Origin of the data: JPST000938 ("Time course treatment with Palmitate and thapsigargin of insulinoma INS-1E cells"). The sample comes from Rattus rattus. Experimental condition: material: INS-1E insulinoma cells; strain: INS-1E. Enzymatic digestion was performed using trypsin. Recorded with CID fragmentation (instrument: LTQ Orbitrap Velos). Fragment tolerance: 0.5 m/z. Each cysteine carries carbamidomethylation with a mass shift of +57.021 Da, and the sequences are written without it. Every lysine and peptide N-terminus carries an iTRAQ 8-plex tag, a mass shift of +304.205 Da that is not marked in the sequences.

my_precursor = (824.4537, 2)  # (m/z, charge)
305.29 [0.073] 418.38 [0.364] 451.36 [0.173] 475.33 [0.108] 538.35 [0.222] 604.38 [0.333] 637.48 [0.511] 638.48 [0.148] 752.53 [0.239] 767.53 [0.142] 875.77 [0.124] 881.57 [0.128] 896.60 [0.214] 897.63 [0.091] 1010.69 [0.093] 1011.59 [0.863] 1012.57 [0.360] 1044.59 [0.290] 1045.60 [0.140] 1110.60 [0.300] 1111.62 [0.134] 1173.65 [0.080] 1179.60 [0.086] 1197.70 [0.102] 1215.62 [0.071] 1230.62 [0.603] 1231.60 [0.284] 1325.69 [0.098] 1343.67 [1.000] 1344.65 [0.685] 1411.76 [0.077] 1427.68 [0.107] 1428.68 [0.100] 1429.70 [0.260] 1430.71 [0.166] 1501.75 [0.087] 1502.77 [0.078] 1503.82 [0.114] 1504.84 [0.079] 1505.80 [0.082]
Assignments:
451.36 y1
538.35 y2
637.48 y3
752.53 y4
881.57 y5
1044.59 y6
1173.65 y7
1230.62 y8
418.38 b1
475.33 b2
604.38 b3
767.53 b4
896.60 b5
1011.59 b6
1110.60 b7
1197.70 b8
1179.60 b8-H2O
638.48 y3 isotope
897.63 b5 isotope
1012.57 b6 isotope
1045.60 y6 isotope
1111.62 b7 isotope
1231.60 y8 isotope
Rank 1: LGEYEDVSK
Estimated confidence: 99%
PTMs: only the fixed ones; Elemental formula: C59[13C]14H118N16[15N]2O24; Calculated monoisotopic mass: 1646.8977 Da; Precursor error: -2.9 ppm; Explained intensity: 64%; Bond coverage: 8 of 8; Order taken from the database: none